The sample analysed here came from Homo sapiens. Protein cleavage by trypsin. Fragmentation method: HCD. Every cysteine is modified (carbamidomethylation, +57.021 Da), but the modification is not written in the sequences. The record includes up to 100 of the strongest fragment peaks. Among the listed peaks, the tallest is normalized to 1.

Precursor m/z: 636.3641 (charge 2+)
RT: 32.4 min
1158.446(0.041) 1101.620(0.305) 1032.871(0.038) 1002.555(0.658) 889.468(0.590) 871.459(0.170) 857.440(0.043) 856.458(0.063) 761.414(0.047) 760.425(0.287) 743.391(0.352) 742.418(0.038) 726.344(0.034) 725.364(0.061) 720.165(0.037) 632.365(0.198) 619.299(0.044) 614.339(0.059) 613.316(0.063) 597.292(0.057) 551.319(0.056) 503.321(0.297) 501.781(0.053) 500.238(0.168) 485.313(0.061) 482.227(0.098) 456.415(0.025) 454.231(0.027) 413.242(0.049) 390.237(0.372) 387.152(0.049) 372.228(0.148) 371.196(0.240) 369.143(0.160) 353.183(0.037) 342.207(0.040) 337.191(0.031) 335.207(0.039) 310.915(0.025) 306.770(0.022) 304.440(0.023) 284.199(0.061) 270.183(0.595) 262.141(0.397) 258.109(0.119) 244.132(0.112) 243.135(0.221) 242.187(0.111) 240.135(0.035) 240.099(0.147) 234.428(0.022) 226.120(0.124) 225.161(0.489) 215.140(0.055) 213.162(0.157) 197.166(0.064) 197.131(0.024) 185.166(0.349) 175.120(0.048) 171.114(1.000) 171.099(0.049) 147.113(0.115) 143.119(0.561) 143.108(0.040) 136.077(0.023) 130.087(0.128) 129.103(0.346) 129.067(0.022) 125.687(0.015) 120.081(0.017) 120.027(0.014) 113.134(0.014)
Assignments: y1 147.113, y2 262.141, y3 390.237, y4 503.321, y5 632.365, y6 760.425, y7 889.468, y8 1002.555, y8++ 501.781, y9 1101.620, y9++ 551.319, b2 171.114, b3 270.183, y1-H2O 129.103, y1-NH3 130.087, y2-H2O 244.132, y3-H2O 372.228, y4-H2O 485.313, y6-H2O 742.418, y6-NH3 743.391, y7-H2O 871.459, a2 143.119, a3 242.187, internal-VL-CO 185.166, internal-VL 213.162, internal-LE-CO 215.140, internal-EQ-H2O 240.099, internal-LE 243.135, internal-EQ 258.109, internal-AVL 284.199, internal-VLE 342.207, internal-LEQ-H2O 353.183, internal-EQE-H2O 369.143, internal-LEQ 371.196, internal-EQE 387.152, internal-AVLE 413.242, internal-LEQE 500.238
ID: VAVLEQEIKDK - 0.99
Mods: none
Precursor mass error: +0.3 ppm
Bonds covered: 9 of 10
Protein: Spindle assembly abnormal protein 6 homolog (SASS6, Q6UVJ0)
Taxon: Homo sapiens